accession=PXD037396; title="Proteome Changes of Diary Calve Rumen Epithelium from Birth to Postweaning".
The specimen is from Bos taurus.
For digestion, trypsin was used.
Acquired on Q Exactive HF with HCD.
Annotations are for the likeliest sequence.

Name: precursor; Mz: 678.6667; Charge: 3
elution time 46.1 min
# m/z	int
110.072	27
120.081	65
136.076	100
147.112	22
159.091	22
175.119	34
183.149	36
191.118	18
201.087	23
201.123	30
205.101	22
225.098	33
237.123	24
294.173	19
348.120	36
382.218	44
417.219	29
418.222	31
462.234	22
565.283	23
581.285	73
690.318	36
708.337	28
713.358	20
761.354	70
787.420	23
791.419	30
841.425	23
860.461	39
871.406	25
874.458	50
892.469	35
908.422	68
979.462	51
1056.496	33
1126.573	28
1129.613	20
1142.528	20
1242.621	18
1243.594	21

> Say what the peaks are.
y1 +K	147.112
y3 +WE	462.234
y5 +NN	690.318
y6 +A	761.354
y7 +F	908.422
y8 +A	979.462
y9 +Y	1142.528
b5	581.285
b7 +PI	791.419
b8 +T	892.469
b10 +YA	1126.573
b8-H2O	874.458
b15-NH3++	871.406
imm H	110.072
imm F	120.081
imm Y	136.076
imm W	159.091

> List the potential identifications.
LIHGC(+57.02)PITYAFANNWEK - 0.99

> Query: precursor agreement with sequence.
The error is -2.3 ppm, given a calculated m/z of 678.6682.

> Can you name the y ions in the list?
y1, y3, y5, y6, y7, y8 and y9.

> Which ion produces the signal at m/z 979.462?
The ion y8 accounts for m/z 979.462: the last 8 residues (AFANNWEK), charge 1+.

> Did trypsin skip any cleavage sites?
There are none.